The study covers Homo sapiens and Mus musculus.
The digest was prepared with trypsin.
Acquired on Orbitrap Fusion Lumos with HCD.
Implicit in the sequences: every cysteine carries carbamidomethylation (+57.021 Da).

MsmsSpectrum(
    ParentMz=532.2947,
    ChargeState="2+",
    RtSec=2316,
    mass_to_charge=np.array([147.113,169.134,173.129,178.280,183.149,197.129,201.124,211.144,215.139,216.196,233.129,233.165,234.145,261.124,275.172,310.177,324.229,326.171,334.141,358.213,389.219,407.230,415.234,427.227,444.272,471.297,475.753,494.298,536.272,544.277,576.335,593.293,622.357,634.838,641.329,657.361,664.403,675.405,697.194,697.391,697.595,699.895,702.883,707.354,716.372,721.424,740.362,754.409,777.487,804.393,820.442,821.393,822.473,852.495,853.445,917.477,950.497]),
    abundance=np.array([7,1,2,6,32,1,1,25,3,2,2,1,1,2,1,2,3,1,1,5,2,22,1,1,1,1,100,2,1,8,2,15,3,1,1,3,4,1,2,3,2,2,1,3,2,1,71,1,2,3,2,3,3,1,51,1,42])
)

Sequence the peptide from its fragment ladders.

The uncharged mass of the precursor at m/z 532.2947 (2+) is 1062.575 Da.

Beginning at water plus a proton (19.018), read the y ions from the C-terminus:
y1 147.113: +128.095 = K
y2 310.177: +163.064 = Y
y3 407.230: +97.053 = P
y4 536.272: +129.042 = E
y5 593.293: +57.021 = G
y6 740.362: +147.069 = F
y7 853.445: +113.083 = L/I
y8 950.497: +97.052 = P
Remaining mass between the last y ion and MH+: 113.09 = L/I

For the b series, read from the N-terminus and start from a proton (1.007):
b2 211.144: +210.137 = a gap that fits L/I + P (order open)
b3 324.229: +113.085 = L/I
b4 471.297: +147.068 = F
b(n) 657.361: +186.064 = a gap that fits W, or A + D, or E + G (order open)
b(n) 754.409: +97.048 = P
b(n) 917.477: +163.068 = Y
Step from the final b ion to the whole peptide (MH+ - H2O): 128.09 = K

IPLFGEPYK matches; calculated mass 1062.575 Da. The masses do not tell L from I, so that choice is not read from the ladders.

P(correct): 0.99
Labelled peaks: 147.113 -> y1, 310.177 -> y2, 407.230 -> y3, 536.272 -> y4, 593.293 -> y5, 740.362 -> y6, 853.445 -> y7, 427.227 -> y7^2, 950.497 -> y8, 475.753 -> y8^2, 211.144 -> b2, 324.229 -> b3, 471.297 -> b4, 657.361 -> b6, 754.409 -> b7, 917.477 -> b8, 389.219 -> y3-18, 183.149 -> a2, 233.129 -> int. PY-28, 261.124 -> int. PY, 334.141 -> int. FGE, 358.213 -> int. PLF, 415.234 -> int. PLFG, 544.277 -> int. PLFGE, 641.329 -> int. PLFGEP